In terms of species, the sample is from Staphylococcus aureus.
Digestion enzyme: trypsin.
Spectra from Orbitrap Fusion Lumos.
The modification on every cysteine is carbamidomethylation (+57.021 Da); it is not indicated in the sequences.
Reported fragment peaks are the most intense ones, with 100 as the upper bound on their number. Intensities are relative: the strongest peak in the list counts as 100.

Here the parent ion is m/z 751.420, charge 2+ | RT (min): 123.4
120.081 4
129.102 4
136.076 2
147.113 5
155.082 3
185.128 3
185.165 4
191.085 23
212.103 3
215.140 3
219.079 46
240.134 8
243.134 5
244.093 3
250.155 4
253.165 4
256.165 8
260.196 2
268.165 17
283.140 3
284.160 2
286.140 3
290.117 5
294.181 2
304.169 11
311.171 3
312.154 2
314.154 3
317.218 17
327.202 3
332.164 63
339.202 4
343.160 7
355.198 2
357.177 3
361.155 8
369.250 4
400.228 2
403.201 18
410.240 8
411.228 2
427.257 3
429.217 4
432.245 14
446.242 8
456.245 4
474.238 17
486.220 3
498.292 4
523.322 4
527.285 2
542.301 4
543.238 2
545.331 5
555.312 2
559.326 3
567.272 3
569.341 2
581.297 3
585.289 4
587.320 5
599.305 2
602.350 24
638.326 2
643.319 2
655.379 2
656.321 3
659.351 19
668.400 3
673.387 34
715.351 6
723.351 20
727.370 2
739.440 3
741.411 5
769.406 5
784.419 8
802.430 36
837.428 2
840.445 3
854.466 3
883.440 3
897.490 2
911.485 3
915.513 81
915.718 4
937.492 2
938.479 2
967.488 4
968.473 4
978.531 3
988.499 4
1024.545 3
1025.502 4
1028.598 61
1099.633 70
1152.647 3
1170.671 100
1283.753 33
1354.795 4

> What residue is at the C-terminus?
K = lysine.

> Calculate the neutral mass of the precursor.
Applying (m/z − 1.00728) × 2 yields 1500.825 Da.

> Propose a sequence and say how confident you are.
1. M[Oxidation]ALAAILEAGLDGIK: 99%

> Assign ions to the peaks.
y1 +K 147.11; y2 +I 260.20; y3 +G 317.22; y4 +D 432.25; y5 +L 545.33; y6 +G 602.35; y7 +A 673.39; y8 +E 802.43; y9 +L 915.51; y10 +I 1028.60; y11 +A 1099.63; y12 +A 1170.67; y13 +L 1283.75; y14 +A 1354.80; b2 +M[Oxidation]A 219.08; b3 +L 332.16; b4 +A 403.20; b5 +A 474.24; b6 +I 587.32; y1-H2O 129.10; y7-H2O 655.38; y8-H2O 784.42; b2-CH4SO 155.08; b3-CH4SO 268.17; b3-H2O 314.15; b4-CH4SO 339.20; b5-CH4SO 410.24; b6-CH4SO 523.32; a2 191.09; a3 304.17; a5 446.24; a6 559.33; AL internal 185.13; LE-CO internal 215.14; LE internal 243.13; ALA internal 256.17; GLD internal 286.14; ALAA internal 327.20; AGLD internal 357.18; LAAI internal 369.25; AILE internal 427.26
Likely interfering peptide: QDVIELEGTVLDTLPNAM[Oxidation]FK (3+), giving b2 244.09; y2 294.18; b3 343.16; b4 456.25; b5 585.29; y6 723.35